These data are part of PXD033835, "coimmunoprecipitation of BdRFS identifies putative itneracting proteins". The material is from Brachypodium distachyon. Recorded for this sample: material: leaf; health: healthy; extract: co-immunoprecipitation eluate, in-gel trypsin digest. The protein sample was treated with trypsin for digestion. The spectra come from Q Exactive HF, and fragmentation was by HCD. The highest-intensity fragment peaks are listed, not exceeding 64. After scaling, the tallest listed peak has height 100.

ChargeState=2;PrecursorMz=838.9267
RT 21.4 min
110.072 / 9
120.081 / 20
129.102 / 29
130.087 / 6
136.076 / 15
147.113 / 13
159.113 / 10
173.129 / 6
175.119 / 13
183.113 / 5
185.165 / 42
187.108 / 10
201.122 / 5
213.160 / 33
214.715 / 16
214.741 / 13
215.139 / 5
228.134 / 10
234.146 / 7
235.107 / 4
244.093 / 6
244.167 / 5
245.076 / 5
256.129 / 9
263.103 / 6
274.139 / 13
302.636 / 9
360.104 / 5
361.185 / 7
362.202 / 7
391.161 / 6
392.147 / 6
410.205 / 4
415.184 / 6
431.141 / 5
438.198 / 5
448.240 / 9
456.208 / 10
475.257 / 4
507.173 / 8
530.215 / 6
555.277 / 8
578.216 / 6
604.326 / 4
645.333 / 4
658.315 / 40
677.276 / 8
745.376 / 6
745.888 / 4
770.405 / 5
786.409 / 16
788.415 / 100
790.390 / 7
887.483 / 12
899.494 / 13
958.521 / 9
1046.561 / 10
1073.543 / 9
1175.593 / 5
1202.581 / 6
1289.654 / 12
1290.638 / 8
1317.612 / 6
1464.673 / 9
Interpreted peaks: 147.11 [y1]; 234.15 [y2]; 448.24 [y4]; 604.33 [y6]; 788.42 [y8]; 887.48 [y9]; 958.52 [y10]; 1073.54 [y11]; 1202.58 [y12]; 1317.61 [y13]; 1464.67 [y14]; 213.16 [b2]; 475.26 [b4]; 129.10 [y1-H2O]; 130.09 [y1-NH3]; 770.41 [y8-H2O]; 185.17 [a2]; 159.11 [internal-VS-CO]; 187.11 [internal-VS]; 235.11 [internal-FD-CO]; 245.08 [internal-DE]; 263.10 [internal-FD]; 360.10 [internal-DED]; 392.15 [internal-FDE]; 415.18 [internal-EDAV]; 431.14 [internal-DEDA]; 456.21 [internal-PSGVD]; 507.17 [internal-FDED]; 555.28 [internal-PSGVDV]; 120.08 [Imm-F]
Possible identities:
1) IVFDEDAVPSGVDVSK: 99%
Modified residues: none | Molecular formula: C74H117N17O27 | Precursor mass error: +5.0 ppm | Protein: Plastocyanin (LOC100827604, I1H252) | Order taken from the database: I1-V2, P9-S10, G11-V12, D13-V14